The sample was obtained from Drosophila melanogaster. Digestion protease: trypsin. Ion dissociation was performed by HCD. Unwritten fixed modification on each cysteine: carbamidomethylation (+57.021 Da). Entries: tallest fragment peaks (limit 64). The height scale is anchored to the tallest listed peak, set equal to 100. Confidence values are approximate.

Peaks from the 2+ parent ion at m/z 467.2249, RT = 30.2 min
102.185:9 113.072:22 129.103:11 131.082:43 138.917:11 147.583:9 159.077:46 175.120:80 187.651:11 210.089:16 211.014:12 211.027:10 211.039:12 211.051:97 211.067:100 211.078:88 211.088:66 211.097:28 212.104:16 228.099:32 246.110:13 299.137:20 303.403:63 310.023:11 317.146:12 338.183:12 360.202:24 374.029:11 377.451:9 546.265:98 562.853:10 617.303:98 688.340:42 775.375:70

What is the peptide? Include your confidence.
- ASSAAGEGQR, secure

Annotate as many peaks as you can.
175.12 (y(1)), 360.20 (y(3)), 546.27 (y(5)), 617.30 (y(6)), 688.34 (y(7)), 775.38 (y(8)), 159.08 (b(2)), 246.11 (b(3)), 317.15 (b(4)), 228.10 (b(3)-18), 299.14 (b(4)-18), 131.08 (a(2))

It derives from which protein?
Aminomethyltransferase (Gcst, Q5BII9), residues 22 to 31.